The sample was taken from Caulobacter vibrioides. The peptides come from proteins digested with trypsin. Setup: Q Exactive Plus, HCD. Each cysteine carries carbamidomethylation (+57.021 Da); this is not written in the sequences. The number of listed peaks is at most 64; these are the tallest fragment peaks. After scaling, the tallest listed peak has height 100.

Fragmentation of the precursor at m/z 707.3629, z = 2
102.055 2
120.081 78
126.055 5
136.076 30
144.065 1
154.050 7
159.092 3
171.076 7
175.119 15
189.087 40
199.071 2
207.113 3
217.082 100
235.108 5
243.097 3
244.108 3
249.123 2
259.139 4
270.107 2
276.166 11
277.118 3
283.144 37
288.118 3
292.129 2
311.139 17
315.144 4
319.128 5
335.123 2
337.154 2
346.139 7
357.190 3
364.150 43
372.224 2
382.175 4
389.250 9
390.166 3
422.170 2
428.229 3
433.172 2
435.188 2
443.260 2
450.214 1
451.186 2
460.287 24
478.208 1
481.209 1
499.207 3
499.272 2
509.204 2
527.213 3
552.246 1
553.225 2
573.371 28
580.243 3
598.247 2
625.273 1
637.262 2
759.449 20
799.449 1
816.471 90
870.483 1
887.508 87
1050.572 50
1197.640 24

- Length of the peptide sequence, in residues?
  Residue count: 12.

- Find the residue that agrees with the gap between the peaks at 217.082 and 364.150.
  The separation is 147.068, consistent with phenylalanine (F) at residue mass 147.068.

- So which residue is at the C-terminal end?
  Arginine [R].

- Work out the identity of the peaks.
  175.12 y_1; 276.17 y_2; 389.25 y_3; 460.29 y_4; 573.37 y_5; 759.45 y_6; 816.47 y_7; 887.51 y_8; 1050.57 y_9; 1197.64 y_10; 217.08 b_2; 364.15 b_3; 527.21 b_4; 598.25 b_5; 259.14 y_2-NH3; 372.22 y_3-NH3; 443.26 y_4-NH3; 799.45 y_7-NH3; 870.48 y_8-NH3; 199.07 b_2-H2O; 346.14 b_3-H2O; 509.20 b_4-H2O; 580.24 b_5-H2O; 637.26 b_6-H2O; 189.09 a_2; 207.11 internal YA-CO; 235.11 internal YA; 244.11 internal GW; 249.12 internal EF-CO; 277.12 internal EF; 283.14 internal FY-CO; 292.13 internal YAG; 311.14 internal FY; 315.14 internal AGW; 357.19 internal GWI; 382.18 internal FYA; 428.23 internal AGWI; 478.21 internal YAGW; 102.06 Imm-E; 120.08 Imm-F; 136.08 Imm-Y; 159.09 Imm-W

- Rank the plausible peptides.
  1. SEFYAGWIALTR [99%]

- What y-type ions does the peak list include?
  y1, y2, y3, y4, y5, y6, y7, y8, y9 and y10.

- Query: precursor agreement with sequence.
  The theoretical value, m/z 707.3617, yields a relative error of +1.7 ppm.

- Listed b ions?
  b2, b3, b4 and b5.